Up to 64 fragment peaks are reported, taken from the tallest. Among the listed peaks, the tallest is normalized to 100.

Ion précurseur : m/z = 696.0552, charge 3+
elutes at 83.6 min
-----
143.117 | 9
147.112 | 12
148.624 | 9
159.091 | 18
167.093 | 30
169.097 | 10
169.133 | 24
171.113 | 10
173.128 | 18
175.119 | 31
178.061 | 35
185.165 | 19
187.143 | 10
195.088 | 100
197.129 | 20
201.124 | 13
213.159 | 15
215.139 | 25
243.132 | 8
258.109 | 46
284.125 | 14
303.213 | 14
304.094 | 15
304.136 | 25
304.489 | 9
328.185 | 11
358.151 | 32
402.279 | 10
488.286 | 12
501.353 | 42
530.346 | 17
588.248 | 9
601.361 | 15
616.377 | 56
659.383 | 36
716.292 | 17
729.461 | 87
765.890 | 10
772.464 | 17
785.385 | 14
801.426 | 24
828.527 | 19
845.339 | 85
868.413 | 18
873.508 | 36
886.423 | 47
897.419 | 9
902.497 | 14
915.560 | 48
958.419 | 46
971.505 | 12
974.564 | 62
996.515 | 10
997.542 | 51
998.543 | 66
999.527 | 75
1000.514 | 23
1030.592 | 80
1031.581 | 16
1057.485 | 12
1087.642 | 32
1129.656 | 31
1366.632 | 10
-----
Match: GRILDDDTIITTLENLKR (confidence 99%)
Modified residues: none | Molecular formula: C89H156N26O31 | Monoisotopic mass: 2085.1430 Da | Error: +0.4 ppm | Matched intensity: 23% | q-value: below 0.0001 | Taxon: Bos taurus | Neutral mass: 2085.144 Da | Order not shown by the fragments: G1-D7, N15-L16
Peak identities: 175.119 is y1 | 303.213 is y2 | 530.346 is y4 | 659.383 is y5 | 772.464 is y6 | 785.385 is b7 | 868.413 is b8-18 | 873.508 is y7 | 886.423 is b8 | 974.564 is y8 | 999.527 is b9 | 1087.642 is y9
Likely also present: GHYTEGAELVDSVLDVVRK [z=3] - 147.112 is y1 | 195.088 is b2 | 358.151 is b3 | 402.279 is y3 | 501.353 is y4 | 616.377 is y5 | 729.461 is y6 | 828.527 is y7 | 845.339 is b8 | 915.560 is y8 | 958.419 is b9 | 1030.592 is y9 | 1129.656 is y10

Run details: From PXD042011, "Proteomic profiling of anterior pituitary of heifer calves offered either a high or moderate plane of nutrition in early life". Organism: Bos taurus. Recorded for this sample: material: anterior pituitary; time: 21 weeks of age. Enzymatic digestion was performed using trypsin. Setup: Q Exactive HF, HCD.